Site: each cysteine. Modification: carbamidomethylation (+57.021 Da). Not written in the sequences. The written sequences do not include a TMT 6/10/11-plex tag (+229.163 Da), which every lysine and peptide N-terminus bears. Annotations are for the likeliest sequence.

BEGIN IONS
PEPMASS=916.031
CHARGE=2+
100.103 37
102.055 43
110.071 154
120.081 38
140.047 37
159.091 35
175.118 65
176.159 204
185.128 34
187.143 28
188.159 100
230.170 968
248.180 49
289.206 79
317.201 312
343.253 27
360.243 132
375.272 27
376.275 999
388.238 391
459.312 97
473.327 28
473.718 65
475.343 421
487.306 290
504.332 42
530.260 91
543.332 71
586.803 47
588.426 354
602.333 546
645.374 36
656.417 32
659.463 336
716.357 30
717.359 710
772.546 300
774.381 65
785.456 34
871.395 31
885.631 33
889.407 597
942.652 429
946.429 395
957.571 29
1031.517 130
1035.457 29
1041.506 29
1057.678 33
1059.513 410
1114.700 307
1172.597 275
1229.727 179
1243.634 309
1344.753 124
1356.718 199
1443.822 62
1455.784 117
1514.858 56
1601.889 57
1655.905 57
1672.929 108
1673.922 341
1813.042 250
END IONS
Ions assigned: 376.28 -> y1, 475.34 -> y2, 588.43 -> y3, 659.46 -> y4, 772.55 -> y5, 885.63 -> y6, 942.65 -> y7, 1057.68 -> y8, 1114.70 -> y9, 1229.73 -> y10, 1344.75 -> y11, 1443.82 -> y12, 1514.86 -> y13, 317.20 -> b1, 388.24 -> b2, 487.31 -> b3, 602.33 -> b4, 717.36 -> b5, 774.38 -> b6, 889.41 -> b7, 946.43 -> b8, 1059.51 -> b9, 1172.60 -> b10, 1243.63 -> b11, 1356.72 -> b12, 1455.78 -> b13, 871.40 -> b7-H2O, 1041.51 -> b9-H2O, 289.21 -> a1, 360.24 -> a2, 459.31 -> a3, 1031.52 -> a9, 185.13 -> internal-LA, 230.17 -> intact tag
Peptide call: SAVDDGDGILALVK
How sure: confident, 99%
Mods: only the fixed ones; Elemental formula: C75[13C]8H141N17[15N]2O26; Calculated monoisotopic mass: 1830.0504 Da; Cleavages seen: 13 of 13; Precursor neutral mass: 1830.047 Da

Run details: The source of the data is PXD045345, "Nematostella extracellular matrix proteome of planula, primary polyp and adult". Sample origin: Nematostella vectensis. Sample conditions: material: decellularized mesoglea (extracellular matrix). For digestion, trypsin was used. Tandem mass spectra were obtained on Q Exactive.